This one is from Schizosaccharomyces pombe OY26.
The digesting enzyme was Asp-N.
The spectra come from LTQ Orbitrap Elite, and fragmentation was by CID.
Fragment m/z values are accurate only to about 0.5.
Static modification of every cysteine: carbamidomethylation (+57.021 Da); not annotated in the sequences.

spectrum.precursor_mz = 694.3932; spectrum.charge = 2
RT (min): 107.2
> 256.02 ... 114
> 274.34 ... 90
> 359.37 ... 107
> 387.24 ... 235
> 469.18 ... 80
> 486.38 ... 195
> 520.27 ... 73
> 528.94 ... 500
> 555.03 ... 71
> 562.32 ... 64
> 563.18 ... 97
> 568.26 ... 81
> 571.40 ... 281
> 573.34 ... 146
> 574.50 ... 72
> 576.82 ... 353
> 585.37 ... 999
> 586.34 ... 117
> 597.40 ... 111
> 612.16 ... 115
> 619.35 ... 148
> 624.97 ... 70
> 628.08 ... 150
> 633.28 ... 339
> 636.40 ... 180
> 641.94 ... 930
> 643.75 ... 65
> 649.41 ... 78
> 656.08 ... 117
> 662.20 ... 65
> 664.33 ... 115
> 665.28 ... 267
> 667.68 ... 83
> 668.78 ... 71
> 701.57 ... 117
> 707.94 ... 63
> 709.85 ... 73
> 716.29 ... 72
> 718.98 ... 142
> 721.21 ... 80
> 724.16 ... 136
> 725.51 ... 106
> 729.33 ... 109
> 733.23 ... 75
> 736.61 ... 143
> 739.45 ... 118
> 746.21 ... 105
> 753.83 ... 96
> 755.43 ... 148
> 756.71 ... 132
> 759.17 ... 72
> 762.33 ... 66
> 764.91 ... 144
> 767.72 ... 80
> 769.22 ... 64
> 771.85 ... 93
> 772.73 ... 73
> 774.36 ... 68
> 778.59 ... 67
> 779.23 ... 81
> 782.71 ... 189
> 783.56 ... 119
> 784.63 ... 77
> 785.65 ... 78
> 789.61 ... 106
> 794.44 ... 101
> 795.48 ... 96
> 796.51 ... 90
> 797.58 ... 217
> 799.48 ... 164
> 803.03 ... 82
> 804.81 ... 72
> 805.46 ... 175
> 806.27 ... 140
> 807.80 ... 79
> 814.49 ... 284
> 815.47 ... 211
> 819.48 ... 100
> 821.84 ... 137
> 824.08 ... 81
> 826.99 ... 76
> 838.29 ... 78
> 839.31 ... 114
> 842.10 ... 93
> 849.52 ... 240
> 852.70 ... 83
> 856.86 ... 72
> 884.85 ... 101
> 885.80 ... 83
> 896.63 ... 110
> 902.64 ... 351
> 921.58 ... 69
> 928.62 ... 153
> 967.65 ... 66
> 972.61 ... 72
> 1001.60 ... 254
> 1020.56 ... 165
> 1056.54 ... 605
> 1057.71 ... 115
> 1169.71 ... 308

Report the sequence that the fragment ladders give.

Precursor m/z = 694.3932, charge = 2+, neutral mass = 1386.772 Da.

In the b series, reading runs from the N-terminus and begins at a proton (1.007):
b ion 274.34: +273.33 = possibly C(+57.02) + L/I, or S + W
b ion 387.24: +112.90 = L/I
b ion 486.38: +99.14 = V
b ion 573.34: +86.96 = S
b ion 701.57: +128.23 = K/Q
b ion 814.49: +112.92 = L/I
b ion 928.62: +114.13 = N
b ion 1056.54: +127.92 = K/Q
b ion 1169.71: +113.17 = L/I
Step from the last b ion to MH+ less water: 200.06 = possibly A + E, or L/I + S, or T + V

The steps fix <gap 273.33>LVS(K/Q)LN(K/Q)L<gap 200.06>, where a mass stands for residues that they leave open. L stands for leucine or isoleucine, which have the same mass.

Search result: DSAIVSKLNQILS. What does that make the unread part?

- DSA: calculated 273.096, observed 273.33
- LS: calculated 200.116, observed 200.06
The whole peptide comes to 1386.772 Da, against 1386.772 measured.

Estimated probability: 0.99
Fragment assignments: 585.37 b11++, 641.94 b12++, 1056.54 b10, 528.94 b10++, 902.64 y8, 1169.71 b11, 814.49 b8, 1001.60 y9, 387.24 b4, 797.58 b8-NH3 or y7-H2O, 486.38 b5, 928.62 b9, 573.34 b6, 701.57 b7, 1057.71 b10 iso1, 256.02 b3-H2O, 274.34 b3